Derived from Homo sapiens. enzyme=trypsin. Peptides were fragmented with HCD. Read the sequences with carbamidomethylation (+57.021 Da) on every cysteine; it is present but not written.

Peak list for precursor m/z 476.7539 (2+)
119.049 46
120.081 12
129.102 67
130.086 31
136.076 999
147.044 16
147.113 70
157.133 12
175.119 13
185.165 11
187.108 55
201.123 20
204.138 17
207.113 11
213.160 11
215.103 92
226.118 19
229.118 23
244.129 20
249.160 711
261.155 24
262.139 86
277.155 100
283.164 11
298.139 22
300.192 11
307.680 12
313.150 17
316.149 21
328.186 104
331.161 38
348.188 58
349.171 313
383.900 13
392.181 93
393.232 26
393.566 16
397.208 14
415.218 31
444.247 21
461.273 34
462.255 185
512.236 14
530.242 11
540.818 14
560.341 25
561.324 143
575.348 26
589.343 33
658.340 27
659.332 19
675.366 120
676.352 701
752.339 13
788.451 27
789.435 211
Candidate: YLDVISN(deam)K
Est. probability: 99%
Bond coverage: 7 of 7; Order not shown by the fragments: none
Fragment ions:
129.102,y1-H2O
130.086,y1-NH3
136.076,imm. Y
147.113,y1
185.165,internal VI-CO
187.108,internal DV-CO
201.123,internal IS
213.160,internal VI
215.103,internal DV
229.118,internal LD
244.129,y2-H2O
249.160,a2
262.139,y2
277.155,b2
298.139,internal ISN(deam)-H2O
300.192,internal VIS
316.149,internal ISN(deam)
328.186,internal LDV
331.161,y3-H2O
349.171,y3
392.181,b3
415.218,internal DVIS
444.247,y4-H2O
462.255,y4
561.324,y5
658.340,y6-H2O
676.352,y6
789.435,y7